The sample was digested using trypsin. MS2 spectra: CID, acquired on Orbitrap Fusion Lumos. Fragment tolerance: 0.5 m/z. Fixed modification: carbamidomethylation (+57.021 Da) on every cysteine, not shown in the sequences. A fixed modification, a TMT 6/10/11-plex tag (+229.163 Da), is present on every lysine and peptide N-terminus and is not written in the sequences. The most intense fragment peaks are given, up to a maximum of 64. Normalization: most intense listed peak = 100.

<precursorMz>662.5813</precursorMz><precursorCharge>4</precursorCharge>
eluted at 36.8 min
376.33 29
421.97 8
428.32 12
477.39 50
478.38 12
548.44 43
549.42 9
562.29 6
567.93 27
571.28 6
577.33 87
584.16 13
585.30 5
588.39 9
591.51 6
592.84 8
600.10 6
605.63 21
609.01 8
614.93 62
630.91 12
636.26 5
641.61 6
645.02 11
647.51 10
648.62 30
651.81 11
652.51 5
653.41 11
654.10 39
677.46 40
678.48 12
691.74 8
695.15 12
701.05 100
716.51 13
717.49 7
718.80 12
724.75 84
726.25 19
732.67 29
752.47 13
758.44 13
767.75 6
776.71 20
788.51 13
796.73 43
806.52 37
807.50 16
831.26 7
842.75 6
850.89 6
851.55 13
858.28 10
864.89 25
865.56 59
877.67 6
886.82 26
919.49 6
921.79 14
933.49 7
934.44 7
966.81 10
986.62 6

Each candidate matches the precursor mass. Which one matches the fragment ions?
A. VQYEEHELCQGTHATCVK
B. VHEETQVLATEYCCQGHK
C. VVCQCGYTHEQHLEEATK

C = VVCQCGYTHEQHLEEATK. The matched b and y ions number 5 for A, 7 for B and 27 for C.

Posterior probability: 0.99
Explained peaks: b15+++ 701.05, b12+++ 577.33, b16+++ 724.75, b13+++ 614.93, y2+ 477.39, b11++ 796.73, y3+ 548.44, y4+ 677.46, y5+ 806.52, b10++ 732.67, y1+ 376.33, y13++ 886.82, b12++ 864.89, y11++ 776.71, y10++ 726.25, y5+ isotope 807.50, b13++ 921.79, y5-H2O+ 788.51, b4+ 716.51, y4+ isotope 678.48, y2+ isotope 478.38, b2+ 428.32, y14+++ 645.02, y12++ 858.28, y14++ 966.81, y3+ isotope 549.42, b3+ 588.39, y8++ 592.84, b6+ 933.49, b4+ isotope 717.49, y6+ 919.49